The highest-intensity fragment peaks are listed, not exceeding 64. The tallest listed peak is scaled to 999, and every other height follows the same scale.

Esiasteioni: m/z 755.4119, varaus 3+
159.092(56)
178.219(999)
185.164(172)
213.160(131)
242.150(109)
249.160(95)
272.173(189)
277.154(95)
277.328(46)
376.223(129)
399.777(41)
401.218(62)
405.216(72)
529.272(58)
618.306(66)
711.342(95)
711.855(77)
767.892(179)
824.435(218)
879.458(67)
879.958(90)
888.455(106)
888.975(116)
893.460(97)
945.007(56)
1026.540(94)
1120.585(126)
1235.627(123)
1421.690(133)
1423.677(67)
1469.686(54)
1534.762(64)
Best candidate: LVYIQLLWDNINLHQEPR
P(correct): 99%
Elemental formula: C105H162N28O28 | Calculated mass: 2263.2113 Da | Backbone bonds with an ion: 12 of 17 | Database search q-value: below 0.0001 | Protein: DENN domain-containing protein 4C (DENND4C, Q5VZ89) | Species: Homo sapiens | Observed mass: 2263.214 Da
Explained peaks: 824.44 (y13++), 272.17 (y2+), 767.89 (y12++), 185.16 (a2+), 1421.69 (y11+), 213.16 (b2+), 376.22 (b3+), 1120.59 (y9+), 1235.63 (y10+), 242.15 (internal-IQ), 888.46 (y14++), 893.46 (y7+), 277.15 (internal-YI), 711.34 (y11++), 249.16 (internal-YI-CO), 1026.54 (y16++), 879.96 (y14-NH3++), 405.22 (internal-YIQ), 879.46 (y14-H2O++), 618.31 (y10++), 1534.76 (y12+), 401.22 (y3+), 529.27 (y4+), 945.01 (y15++), 159.09 (imm(W))

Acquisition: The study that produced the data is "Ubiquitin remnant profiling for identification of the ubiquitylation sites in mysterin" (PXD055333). The sample derives from Homo sapiens. Conditions of this sample: strain: HEK293T; material: cells; genotype: mysterin RING finger and RZ finger mutant (H4014N/H4509A) overexpression; extract: K-ε-GG ubiquitin remnant peptide enrichment. Digestion protease: trypsin. Mass spectrometer: Orbitrap Fusion Lumos. Fragmentation method: HCD.